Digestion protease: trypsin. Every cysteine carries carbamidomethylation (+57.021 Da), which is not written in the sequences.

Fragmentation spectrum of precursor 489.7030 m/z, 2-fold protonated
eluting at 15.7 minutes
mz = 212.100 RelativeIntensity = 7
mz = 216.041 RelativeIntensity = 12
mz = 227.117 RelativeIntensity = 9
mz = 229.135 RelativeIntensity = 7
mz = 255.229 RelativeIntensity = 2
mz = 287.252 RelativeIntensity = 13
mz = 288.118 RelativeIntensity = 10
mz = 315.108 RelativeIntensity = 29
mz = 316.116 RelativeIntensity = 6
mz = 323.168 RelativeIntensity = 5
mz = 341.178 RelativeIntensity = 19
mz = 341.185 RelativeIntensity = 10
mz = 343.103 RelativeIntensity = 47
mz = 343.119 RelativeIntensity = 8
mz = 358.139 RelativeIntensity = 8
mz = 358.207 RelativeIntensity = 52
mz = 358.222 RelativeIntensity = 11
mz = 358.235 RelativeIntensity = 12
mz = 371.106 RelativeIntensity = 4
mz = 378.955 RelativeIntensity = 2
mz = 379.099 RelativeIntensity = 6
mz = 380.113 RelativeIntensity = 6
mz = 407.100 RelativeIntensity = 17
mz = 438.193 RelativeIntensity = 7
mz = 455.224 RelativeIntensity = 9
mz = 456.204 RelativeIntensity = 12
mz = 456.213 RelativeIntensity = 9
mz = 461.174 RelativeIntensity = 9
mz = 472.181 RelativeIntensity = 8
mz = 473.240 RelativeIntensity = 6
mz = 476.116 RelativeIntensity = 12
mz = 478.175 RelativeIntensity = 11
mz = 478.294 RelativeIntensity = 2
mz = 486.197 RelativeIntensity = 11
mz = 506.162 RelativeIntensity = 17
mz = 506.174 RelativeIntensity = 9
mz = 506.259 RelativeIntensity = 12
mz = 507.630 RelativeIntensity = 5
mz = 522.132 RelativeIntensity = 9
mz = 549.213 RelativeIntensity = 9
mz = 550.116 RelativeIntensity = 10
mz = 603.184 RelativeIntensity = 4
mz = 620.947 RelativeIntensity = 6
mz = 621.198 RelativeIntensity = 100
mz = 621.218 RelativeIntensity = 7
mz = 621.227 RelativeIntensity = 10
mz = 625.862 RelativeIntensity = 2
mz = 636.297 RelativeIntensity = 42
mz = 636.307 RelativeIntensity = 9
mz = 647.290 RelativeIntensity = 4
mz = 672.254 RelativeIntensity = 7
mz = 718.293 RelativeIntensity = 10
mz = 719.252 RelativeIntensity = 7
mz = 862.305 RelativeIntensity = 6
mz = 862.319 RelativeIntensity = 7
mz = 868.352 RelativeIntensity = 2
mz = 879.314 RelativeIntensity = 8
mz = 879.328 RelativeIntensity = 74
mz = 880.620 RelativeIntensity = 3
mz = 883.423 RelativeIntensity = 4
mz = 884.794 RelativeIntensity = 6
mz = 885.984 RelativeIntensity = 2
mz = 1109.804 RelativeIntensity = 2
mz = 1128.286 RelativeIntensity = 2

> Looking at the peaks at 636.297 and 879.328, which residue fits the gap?
Observed 243.031, residue mass 243.030, matched to tyrosine (Y) with phosphorylation.

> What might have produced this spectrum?
VY(ph)YDPNK (0.99)

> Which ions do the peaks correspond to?
immonium Y(ph)	216.041
a2+	315.108
y3-NH3+	341.185
b2+	343.103
y3+	358.207
internal Y(ph)Y	407.100
y4-H2O+	455.224
y4-NH3+	456.213
y4+	473.240
a3+	478.175
b3+	506.174
b4-H2O+	603.184
b4+	621.198
y5+	636.297
y6-NH3+	862.305
y6+	879.328

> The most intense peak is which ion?
What appears at m/z 621.198 is b4+, namely the first 4 residues (VYYD), charge 1+.

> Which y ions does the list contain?
y3, y4, y5 and y6.

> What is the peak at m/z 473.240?
The peak at m/z 473.240 belongs to y4+, i.e. the last 4 residues (DPNK), charge 1+.